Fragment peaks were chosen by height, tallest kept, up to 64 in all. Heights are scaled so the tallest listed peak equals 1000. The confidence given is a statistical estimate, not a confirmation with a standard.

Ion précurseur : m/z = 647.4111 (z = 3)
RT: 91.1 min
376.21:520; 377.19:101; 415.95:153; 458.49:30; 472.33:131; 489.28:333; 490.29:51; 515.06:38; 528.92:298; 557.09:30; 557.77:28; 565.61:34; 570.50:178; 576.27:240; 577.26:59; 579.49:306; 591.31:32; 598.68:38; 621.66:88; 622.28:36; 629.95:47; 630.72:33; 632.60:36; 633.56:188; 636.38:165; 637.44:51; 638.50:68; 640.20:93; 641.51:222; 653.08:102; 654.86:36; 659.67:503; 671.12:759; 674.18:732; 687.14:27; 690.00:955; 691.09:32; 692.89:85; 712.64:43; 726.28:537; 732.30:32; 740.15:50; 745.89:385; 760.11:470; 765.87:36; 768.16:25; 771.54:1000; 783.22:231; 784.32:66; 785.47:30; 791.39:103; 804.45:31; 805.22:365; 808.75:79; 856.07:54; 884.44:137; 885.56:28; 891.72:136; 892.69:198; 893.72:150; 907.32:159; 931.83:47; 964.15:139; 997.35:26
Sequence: [TMT6plex]-GK[TMT6plex]GELLTFFLK[TMT6plex]
How sure: 99%
Other contenders: none close
Mods: a TMT 6/10/11-plex tag on the N-terminus, a TMT 6/10/11-plex tag on K2 and a TMT 6/10/11-plex tag on K11; Elemental formula: C85[13C]12H157N16[15N]3O21; Monoisotopic mass: 1939.2115 Da; Precursor mass error: -0.0 ppm; Matched intensity: 31%; Bonds covered: 6 of 10; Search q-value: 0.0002; Protein: Adenylate cyclase type 3 (Adcy3, Q8VHH7); Location: 1111-1121; Organism: Mus musculus; Stretches of unproven order: G1-E4
Fragment matches: y1+ = 376.21; y1+ M+1 = 377.19; b4++ = 415.95; b5++ or y2-NH3+ = 472.33; y2+ = 489.28; b6++ = 528.92; b7-H2O++ = 570.50; b7++ = 579.49; y3+ = 636.38; y3+ M+1 = 637.44; precursor-H2O+++ = 641.51; b8++ = 653.08; b9++ = 726.28; b10++ = 783.22; y5+ = 884.44; y5+ M+1 = 885.56

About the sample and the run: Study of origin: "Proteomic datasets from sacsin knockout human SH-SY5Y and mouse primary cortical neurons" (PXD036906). The material is from Mus musculus. Protease for the digest: trypsin. The method of fragmentation was CID. Fragment m/z values are accurate only to about 0.5.